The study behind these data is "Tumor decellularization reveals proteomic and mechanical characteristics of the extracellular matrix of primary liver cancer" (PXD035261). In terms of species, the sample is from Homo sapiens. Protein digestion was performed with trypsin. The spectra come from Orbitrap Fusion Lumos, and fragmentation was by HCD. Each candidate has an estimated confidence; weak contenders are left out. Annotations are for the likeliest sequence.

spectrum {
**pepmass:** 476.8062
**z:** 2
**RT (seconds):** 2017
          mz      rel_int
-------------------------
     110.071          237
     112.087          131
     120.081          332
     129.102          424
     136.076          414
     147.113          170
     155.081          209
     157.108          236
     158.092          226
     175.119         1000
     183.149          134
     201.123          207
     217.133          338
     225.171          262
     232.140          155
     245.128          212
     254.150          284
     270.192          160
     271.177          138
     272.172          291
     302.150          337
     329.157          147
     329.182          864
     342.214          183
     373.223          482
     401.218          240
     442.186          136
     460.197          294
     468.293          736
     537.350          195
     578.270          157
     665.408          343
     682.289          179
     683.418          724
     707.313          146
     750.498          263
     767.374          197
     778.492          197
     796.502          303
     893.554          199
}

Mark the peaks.
y(1) +R at 175.119, y(6) at 683.418, y(6)(2+) at 342.214, y(7) +L at 796.502, b(2) +RL at 270.192, b(5) +PGL at 537.350, b(6) +Q at 665.408, b(7) +L at 778.492, y(1)-18 at 157.108, y(1)-17 at 158.092, y(2)-17 at 271.177, a(7) at 750.498, prec-17(2+) at 468.293, imm R-17 at 112.087

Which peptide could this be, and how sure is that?
1) RLPGLQLR (99%)

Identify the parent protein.
Galactose-3-O-sulfotransferase 4 (GAL3ST4, Q96RP7), residues 42 to 49.